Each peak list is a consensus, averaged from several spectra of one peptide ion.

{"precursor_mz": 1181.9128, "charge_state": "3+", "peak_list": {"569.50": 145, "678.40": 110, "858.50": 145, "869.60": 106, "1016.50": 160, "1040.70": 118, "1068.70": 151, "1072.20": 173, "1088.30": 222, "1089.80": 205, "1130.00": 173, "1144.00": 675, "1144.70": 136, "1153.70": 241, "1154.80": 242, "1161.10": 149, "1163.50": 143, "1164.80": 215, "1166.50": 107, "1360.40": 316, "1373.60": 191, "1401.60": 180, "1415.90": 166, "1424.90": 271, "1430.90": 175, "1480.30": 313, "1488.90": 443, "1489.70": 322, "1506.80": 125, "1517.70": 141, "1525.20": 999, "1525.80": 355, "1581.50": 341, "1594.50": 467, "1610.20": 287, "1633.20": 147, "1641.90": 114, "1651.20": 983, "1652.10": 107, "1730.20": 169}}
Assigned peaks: y5 569.50; y8 869.60; y9 1016.50; y13 1401.60; y20^2 1089.80; y25^2 1360.40; y26^2 1424.90; y28^2 1525.20; y29^2 1581.50; y30^2 1610.20; y33^3 1144.00; b22^2 1072.20; b23^2 1130.00; b28^2 1373.60; b32^2 1594.50; b33^2 1651.20; y26-18^2 1415.90; b9-18 678.40; b33-18^2 1641.90
Best match: GGPGGGLAEEGELIEVVHLNVDDAQAFADNPDIPK
Reliability: firm, 99%
Formula: C154H239N41O55; Calculated mass: 3542.7165 Da; Explained intensity: 59%; Bond coverage: 15 of 34; Residues the ladder does not order: P3-G5, A8-E9, G11-E15, V16-D22, A24-A26, D29-N30, P31-D32, P34-K35

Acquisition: Origin (species): Rattus norvegicus. Dissociation method: CID. MS2 resolution: low (0.5 m/z tolerance).